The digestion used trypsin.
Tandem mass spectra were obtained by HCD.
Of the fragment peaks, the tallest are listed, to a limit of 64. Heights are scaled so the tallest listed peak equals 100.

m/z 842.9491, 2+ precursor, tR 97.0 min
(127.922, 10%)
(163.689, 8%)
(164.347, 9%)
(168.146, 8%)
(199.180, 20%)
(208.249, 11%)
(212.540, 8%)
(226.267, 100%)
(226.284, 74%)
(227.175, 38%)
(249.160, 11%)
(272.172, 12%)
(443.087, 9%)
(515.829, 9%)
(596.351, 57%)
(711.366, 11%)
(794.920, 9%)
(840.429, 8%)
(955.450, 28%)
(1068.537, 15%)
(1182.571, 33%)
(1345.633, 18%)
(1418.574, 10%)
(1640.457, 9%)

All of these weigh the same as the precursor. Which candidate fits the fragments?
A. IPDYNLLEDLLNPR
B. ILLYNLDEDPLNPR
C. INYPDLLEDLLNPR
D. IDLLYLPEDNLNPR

Answer: B
The b and y ions that match come to 1 for A, 9 for B, 1 for C and 1 for D.

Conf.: 0.99
Assigned peaks: 199.180 [a2] | 227.175 [b2] | 272.172 [y2] | 596.351 [y5] | 711.366 [y6] | 840.429 [y7] | 955.450 [y8] | 1068.537 [y9] | 1182.571 [y10] | 1345.633 [y11]